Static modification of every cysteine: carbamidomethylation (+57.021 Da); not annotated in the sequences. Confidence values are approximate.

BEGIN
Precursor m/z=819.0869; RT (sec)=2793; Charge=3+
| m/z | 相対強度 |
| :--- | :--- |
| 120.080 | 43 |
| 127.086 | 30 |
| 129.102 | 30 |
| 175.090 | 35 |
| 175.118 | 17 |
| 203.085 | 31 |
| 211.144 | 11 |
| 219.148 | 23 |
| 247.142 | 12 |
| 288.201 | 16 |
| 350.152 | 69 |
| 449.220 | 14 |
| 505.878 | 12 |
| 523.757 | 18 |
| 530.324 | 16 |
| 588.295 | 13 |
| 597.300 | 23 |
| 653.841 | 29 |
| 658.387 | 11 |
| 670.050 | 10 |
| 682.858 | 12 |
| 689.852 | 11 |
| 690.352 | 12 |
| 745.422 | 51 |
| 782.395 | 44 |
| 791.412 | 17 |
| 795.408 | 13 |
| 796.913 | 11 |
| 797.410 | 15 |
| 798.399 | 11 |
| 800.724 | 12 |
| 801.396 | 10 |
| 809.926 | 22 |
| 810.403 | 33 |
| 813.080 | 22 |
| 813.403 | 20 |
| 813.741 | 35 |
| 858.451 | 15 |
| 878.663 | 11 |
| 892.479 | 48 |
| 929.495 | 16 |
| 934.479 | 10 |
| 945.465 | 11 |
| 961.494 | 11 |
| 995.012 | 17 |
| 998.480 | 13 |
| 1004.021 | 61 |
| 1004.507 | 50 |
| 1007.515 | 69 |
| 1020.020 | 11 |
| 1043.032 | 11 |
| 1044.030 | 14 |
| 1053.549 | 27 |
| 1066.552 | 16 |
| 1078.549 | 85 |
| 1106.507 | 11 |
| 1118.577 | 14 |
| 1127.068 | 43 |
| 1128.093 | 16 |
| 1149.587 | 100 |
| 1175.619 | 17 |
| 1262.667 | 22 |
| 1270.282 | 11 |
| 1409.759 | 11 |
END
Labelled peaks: [(1149.587, "y10"), (1078.549, "y9"), (1007.515, "y8"), (350.152, "b3"), (1004.021, "y18++"), (745.422, "y6"), (892.479, "y7"), (782.395, "b15++"), (120.080, "immonium F"), (1127.068, "y20++"), (175.090, "a2"), (813.741, "precursor-NH3+++ isotope"), (203.085, "b2"), (653.841, "b12++"), (1053.549, "y19++"), (597.300, "b11++"), (219.148, "int. FV-CO"), (813.080, "precursor-H2O+++"), (1262.667, "y11"), (813.403, "precursor-NH3+++"), (523.757, "b10++"), (995.012, "y18-H2O++"), (175.118, "y1"), (530.324, "y4"), (288.201, "y2"), (1118.577, "y20-NH3++"), (449.220, "b4"), (588.295, "b11-H2O++"), (795.408, "y21+++"), (247.142, "int. FV"), (1020.020, "b19++"), (1409.759, "y12"), (945.465, "b9"), (658.387, "y5")]
Proposed sequence: AMFVSSKGHTFLAADFSQIELR, near certain
PTMs: none; Calculated monoisotopic mass: 2454.2366 Da; Precursor error: +0.9 ppm; Share of listed intensity explained: 69%; Backbone bonds with an ion: 17 of 21

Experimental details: Conditions of this sample: run type: standard. The peptide ions were fragmented by HCD. No biological sample was used; the peptides were synthesised.